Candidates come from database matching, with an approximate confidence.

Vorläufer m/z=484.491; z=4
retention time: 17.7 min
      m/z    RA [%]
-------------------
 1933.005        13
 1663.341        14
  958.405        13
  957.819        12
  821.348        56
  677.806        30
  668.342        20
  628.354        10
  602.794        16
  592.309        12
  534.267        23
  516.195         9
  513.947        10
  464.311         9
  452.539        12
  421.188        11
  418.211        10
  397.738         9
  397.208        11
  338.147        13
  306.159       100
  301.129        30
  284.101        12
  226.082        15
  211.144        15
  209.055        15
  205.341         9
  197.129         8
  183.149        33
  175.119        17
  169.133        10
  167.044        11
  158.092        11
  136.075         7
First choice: NQPIKPVAEHPSTDDMR [good, 90%]
Modified residues: none
Share of listed intensity explained: 62%
Backbone bonds with an ion: 6 of 16
Protein match: Uncharacterized protein LOC103524647 isoform X1 (LOC103524647, A0A1S3DUM4)
Residues: 41-57
Protein's organism: Diaphorina citri
Observed mass: 1933.935 Da
Annotated peaks: y1 = 175.12, y2 = 306.16, y3 = 421.19, y7 = 821.35, y8 = 958.41, y12(2+) = 677.81, y1-NH3 = 158.09, b2-NH3 = 226.08, int PV-CO = 169.13, int PI-CO = 183.15, int PV = 197.13, int PI = 211.14, int AEH = 338.15, int PVAE = 397.21, int PSTDD = 516.20, int PVAEH = 534.27

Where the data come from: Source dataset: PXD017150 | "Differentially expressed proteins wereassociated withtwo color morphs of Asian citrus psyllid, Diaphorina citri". The sample was prepared from Diaphorina citri. Digestion enzyme: trypsin. Source instrument: Q Exactive.